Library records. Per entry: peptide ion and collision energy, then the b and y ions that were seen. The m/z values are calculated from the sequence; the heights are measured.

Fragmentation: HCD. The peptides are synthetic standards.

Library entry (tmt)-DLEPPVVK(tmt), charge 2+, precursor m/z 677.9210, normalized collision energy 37
```
336.236/5 <y4^2+>
345.197/35 <b1>
376.276/24 <y1>
384.763/10 <y5^2+>
458.281/24 <b2>
475.344/22 <y2>
574.413/7 <y3>
587.324/79 <b3>
671.465/29 <y4>
684.377/12 <b4>
768.518/100 <y5>
880.498/9 <b6>
897.561/6 <y6>
979.566/6 <b7>
1010.645/5 <y7>
```

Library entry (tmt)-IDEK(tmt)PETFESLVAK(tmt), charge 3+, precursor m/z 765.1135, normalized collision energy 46
```
343.254/28 <b1>
376.276/57 <y1>
447.313/68 <y2>
458.281/100 <b2>
472.794/18 <b4^2+>
521.321/3 <b5^2+>
546.381/33 <y3>
585.842/30 <b6^2+>
587.324/44 <b3>
636.366/15 <b7^2+>
659.465/10 <y4>
709.900/11 <b8^2+>
746.497/14 <y5>
774.422/25 <b9^2+>
817.938/11 <b10^2+>
874.480/2 <b11^2+>
875.540/6 <y6>
944.582/8 <b4>
1022.608/3 <y7>
1123.656/2 <y8>
1170.677/2 <b6>
1349.751/3 <y10>
1547.836/1 <b9>
```

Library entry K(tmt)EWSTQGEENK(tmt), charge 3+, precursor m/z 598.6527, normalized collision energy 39
```
310.184/4 <y3^2+>
337.197/12 <b3^2+>
376.276/51 <y1>
487.308/100 <b2>
490.319/72 <y2>
523.777/8 <b7^2+>
619.361/68 <y3>
673.387/42 <b3>
748.404/22 <y4>
760.419/33 <b4>
805.425/88 <y5>
861.467/13 <b5>
933.484/10 <y6>
989.525/8 <b6>
1034.532/4 <y7>
```

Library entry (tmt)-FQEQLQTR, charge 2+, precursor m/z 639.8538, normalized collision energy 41
```
175.119/100 <y1>
276.167/22 <y2>
377.239/65 <b1>
404.225/15 <y3>
505.297/63 <b2>
517.309/15 <y4>
634.340/71 <b3>
645.368/33 <y5>
762.398/82 <b4>
774.410/13 <y6>
875.482/21 <b5>
902.469/20 <y7>
1003.541/8 <b6>
```

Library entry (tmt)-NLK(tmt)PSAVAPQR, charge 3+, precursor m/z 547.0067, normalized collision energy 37
```
175.119/70 <y1>
344.213/30 <b1>
400.230/20 <y3>
407.781/90 <b3^2+>
457.297/20 <b2>
471.267/10 <y4>
499.824/20 <b5^2+>
535.342/60 <b6^2+>
570.336/10 <y5>
584.876/80 <b7^2+>
591.861/20 <y9^2+>
620.395/100 <b8^2+>
641.373/10 <y6>
648.404/20 <y10^2+>
732.951/20 <b10^2+>
825.458/100 <y8>
```

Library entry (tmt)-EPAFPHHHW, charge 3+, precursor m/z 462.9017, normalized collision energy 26
```
205.097/11 <y1>
308.641/6 <y4^2+>
342.156/19 <y2>
357.167/41 <y5^2+>
359.213/24 <b1>
430.701/6 <y6^2+>
454.745/10 <b6^2+>
456.266/11 <b2>
479.215/15 <y3>
514.746/2 <y8^2+>
523.274/25 <b7^2+>
527.303/100 <b3>
591.804/24 <b8^2+>
616.274/16 <y4>
674.371/62 <b4>
713.327/51 <y5>
860.395/3 <y6>
908.483/18 <b6>
1045.542/4 <b7>
```

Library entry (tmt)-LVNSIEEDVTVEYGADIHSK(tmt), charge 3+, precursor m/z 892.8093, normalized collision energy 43
```
300.687/14 <y3^2+>
343.254/59 <b1>
376.276/100 <y1>
442.323/22 <b2>
463.308/90 <y2>
556.366/32 <b3>
600.367/52 <y3>
643.398/67 <b4>
713.451/20 <y4>
756.482/50 <b5>
885.524/31 <b6>
956.536/15 <y7>
1014.567/22 <b7>
1119.600/9 <y8>
1129.594/59 <b8>
1228.662/9 <b9>
1329.710/13 <b10>
```

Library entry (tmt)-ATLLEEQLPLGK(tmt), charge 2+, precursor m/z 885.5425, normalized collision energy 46
```
301.207/68 <b1>
376.276/23 <y1>
402.255/100 <b2>
433.297/43 <y2>
507.313/2 <y7^2+>
515.339/79 <b3>
546.381/12 <y3>
628.423/50 <b4>
643.434/59 <y4>
756.518/8 <y5>
757.466/48 <b5>
886.508/31 <b6>
1014.567/15 <b7>
```

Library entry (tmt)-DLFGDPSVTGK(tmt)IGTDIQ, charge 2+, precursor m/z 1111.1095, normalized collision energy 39
```
147.076/4 <y1>
260.160/1 <y2>
345.197/100 <b1>
458.281/35 <b2>
605.350/15 <b3>
662.371/9 <b4>
777.398/63 <b5>
788.443/5 <b11^2+>
844.985/1 <b12^2+>
961.483/4 <b7>
981.533/6 <b15^2+>
1003.599/1 <y7>
1060.620/3 <y8>
1161.668/3 <y9>
1444.821/5 <y12>
```

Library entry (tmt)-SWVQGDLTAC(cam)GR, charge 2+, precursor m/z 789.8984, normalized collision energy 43
```
175.119/82 <y1>
232.140/15 <y2>
317.202/100 <b1>
392.171/10 <y3>
463.208/16 <y4>
503.282/72 <b2>
602.350/45 <b3>
677.340/79 <y6>
730.409/25 <b4>
849.388/15 <y8>
902.457/61 <b6>
977.447/15 <y9>
1015.541/9 <b7>
1076.515/16 <y10>
1116.589/8 <b8>
```

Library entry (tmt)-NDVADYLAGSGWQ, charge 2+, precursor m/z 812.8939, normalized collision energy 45
```
147.076/22 <y1>
333.156/3 <y2>
344.213/9 <b1>
459.240/63 <b2>
558.308/22 <b3>
629.346/13 <b4>
744.373/100 <b5>
907.436/23 <b6>
1020.520/4 <b7>
```

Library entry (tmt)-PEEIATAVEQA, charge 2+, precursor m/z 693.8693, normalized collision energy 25
```
218.114/51 <y2>
347.156/24 <y3>
446.225/7 <y4>
585.308/13 <b3>
698.392/10 <b4>
769.429/32 <b5>
870.477/32 <b6>
941.514/91 <b7>
1040.583/100 <b8>
1169.625/63 <b9>
```